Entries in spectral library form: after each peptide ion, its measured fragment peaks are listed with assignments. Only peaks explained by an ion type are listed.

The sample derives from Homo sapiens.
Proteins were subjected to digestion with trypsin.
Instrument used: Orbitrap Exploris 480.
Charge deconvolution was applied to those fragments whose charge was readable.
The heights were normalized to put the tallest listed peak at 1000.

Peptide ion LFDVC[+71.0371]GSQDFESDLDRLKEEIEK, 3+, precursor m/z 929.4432
1750.889  49 [y14]
1474.771  57 [y12]
1272.716  56 [y10]
1263.587  334 [y21^2]
1255.081  59 [y21-NH3^2]
1206.574  261 [y20^2 13C]
1206.074  148 [y20^2]
1156.539  736 [y19^2]
1148.033  93 [y19-NH3^2]
1147.536  44 [y19-H2O^2]
1069.516  536 [y18^2]
1061.009  78 [y18-NH3^2]
1060.510  50 [y18-H2O^2]
1044.604  68 [y8]
1041.506  149 [y17^2 13C]
1041.006  95 [y17^2]
997.481  49 [y16^2]
988.977  42 [y16-NH3^2]
933.459  73 [y15^2]
875.949  77 [y14^2]
647.324  67 [y5]
518.283  74 [y4]
475.255  123 [b4]
447.260  216 [a4]
389.240  74 [y3]
389.149  53 [internal DVC[+71.0371]]
376.187  1000 [b3]
319.107  65 [internal C[+71.0371]GS]
276.155  81 [y2]
263.102  130 [internal FD]
261.160  340 [b2]
258.145  81 [y2-H2O]
235.108  49 [internal FD-CO]
233.165  732 [a2]
Posterior probability: 90%

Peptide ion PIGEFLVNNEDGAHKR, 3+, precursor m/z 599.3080
1252.639  44 [y11]
1139.555  214 [y10]
1122.530  90 [y10-NH3]
1040.486  417 [y9]
1023.460  148 [y9-NH3]
926.443  166 [y8]
909.419  39 [y8-NH3]
849.931  122 [y15^2]
812.400  125 [y7]
793.389  401 [y14^2]
784.878  91 [y14-NH3^2]
756.434  48 [b7]
700.357  97 [y12^2]
683.358  245 [y6]
657.361  150 [b6]
629.366  64 [a6]
626.823  61 [y11^2]
570.282  110 [y10^2]
568.331  280 [y5]
544.277  130 [b5]
520.747  101 [y9^2]
516.282  39 [a5]
512.234  48 [y9-NH3^2]
447.224  141 [internal IGEF]
440.273  68 [y3]
397.208  120 [b4]
342.183  44 [y6^2]
334.140  291 [internal GEF]
303.214  69 [y2]
300.155  41 [internal IGE]
284.669  93 [y5^2]
268.165  72 [b3]
261.160  66 [internal FL]
233.165  63 [internal FL-CO]
211.144  211 [b2]
187.071  66 [internal GE]
183.149  1000 [a2]
175.119  173 [y1]
Posterior probability: 99%